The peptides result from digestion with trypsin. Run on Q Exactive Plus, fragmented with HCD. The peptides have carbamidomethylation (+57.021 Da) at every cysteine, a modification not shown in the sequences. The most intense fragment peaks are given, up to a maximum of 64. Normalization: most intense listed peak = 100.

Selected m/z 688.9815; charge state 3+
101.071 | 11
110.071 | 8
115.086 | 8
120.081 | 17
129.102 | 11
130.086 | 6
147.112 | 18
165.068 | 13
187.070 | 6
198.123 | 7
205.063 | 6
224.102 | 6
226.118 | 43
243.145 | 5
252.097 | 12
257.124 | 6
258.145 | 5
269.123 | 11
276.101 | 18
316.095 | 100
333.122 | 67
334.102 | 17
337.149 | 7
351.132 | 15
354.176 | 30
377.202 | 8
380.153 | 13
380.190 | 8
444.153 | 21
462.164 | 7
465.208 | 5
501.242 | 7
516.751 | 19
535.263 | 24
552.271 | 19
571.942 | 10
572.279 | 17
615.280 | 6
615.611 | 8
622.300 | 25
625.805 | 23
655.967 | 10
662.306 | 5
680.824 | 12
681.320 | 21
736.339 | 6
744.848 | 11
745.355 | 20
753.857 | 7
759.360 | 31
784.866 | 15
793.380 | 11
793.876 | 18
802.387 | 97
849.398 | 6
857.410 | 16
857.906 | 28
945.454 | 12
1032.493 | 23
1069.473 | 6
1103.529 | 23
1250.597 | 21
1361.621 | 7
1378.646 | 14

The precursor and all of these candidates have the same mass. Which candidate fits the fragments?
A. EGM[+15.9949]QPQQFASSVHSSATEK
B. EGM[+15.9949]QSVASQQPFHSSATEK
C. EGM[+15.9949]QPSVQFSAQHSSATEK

Answer: A, EGM[+15.9949]QPQQFASSVHSSATEK. For the b and y ions, the match counts are 19 for A, 10 for B and 11 for C.

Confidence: almost certain
Labelled peaks: y1 +K at 147.11; y3 +TE at 377.20; y5 +SA at 535.26; y6 +S at 622.30; y7 +H at 759.36; y7++ at 380.19; y9 +SV at 945.45; y10 +S at 1032.49; y10++ at 516.75; y11 +A at 1103.53; y11++ at 552.27; y12 +F at 1250.60; y12++ at 625.81; y13 +Q at 1378.65; y14++ +Q at 753.86; y15++ +P at 802.39; b2 +EG at 187.07; b3 +M[+15.9949] at 334.10; b4 +Q at 462.16; y1-H2O at 129.10; y1-NH3 at 130.09; y2-H2O at 258.15; y13-NH3 at 1361.62; y13-H2O++ at 680.82; y13-NH3++ at 681.32; y14-H2O++ at 744.85; y14-NH3++ at 745.36; y15-H2O++ at 793.38; y15-NH3++ at 793.88; y16-H2O++ at 857.41; y16-NH3++ at 857.91; b3-H2O at 316.10; b4-H2O at 444.15; internal QP-CO at 198.12; internal GM[+15.9949] at 205.06; internal QP at 226.12; internal QQ at 257.12; internal M[+15.9949]Q at 276.10; internal GM[+15.9949]Q at 333.12; internal QPQ at 354.18; internal PQQF at 501.24; internal PQQFA at 572.28; Imm-Q at 101.07; Imm-H at 110.07; Imm-F at 120.08